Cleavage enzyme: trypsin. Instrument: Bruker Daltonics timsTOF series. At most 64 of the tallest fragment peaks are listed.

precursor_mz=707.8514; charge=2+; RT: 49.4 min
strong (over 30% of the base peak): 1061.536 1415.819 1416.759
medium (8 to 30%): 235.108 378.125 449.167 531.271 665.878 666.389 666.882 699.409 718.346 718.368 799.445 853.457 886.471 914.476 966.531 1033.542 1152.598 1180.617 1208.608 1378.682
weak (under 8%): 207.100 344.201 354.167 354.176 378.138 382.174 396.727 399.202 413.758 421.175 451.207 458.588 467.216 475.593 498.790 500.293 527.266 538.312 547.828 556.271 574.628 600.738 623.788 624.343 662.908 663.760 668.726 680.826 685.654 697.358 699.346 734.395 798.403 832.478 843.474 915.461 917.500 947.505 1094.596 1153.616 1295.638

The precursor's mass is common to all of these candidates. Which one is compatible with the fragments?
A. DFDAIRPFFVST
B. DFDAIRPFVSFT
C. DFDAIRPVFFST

C fits best. Count of matched b and y ions: 10 for A, 11 for B and 14 for C.

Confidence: firm
Fragment ions: y2 = 207.10; a2 = 235.11; y3 = 354.17; b3 = 378.13; internal-FFS = 382.17; b7-H2O++ = 399.20; b4 = 449.17; b9++ = 531.27; y6 = 697.36; precursor-NH3++ = 699.35; b6 = 718.35; y7 = 853.46; a8 = 886.47; b8 = 914.48; y8 = 966.53; a9 = 1033.54; b9 = 1061.54; y10 = 1152.60; a10 = 1180.62; b10 = 1208.61; b11 = 1295.64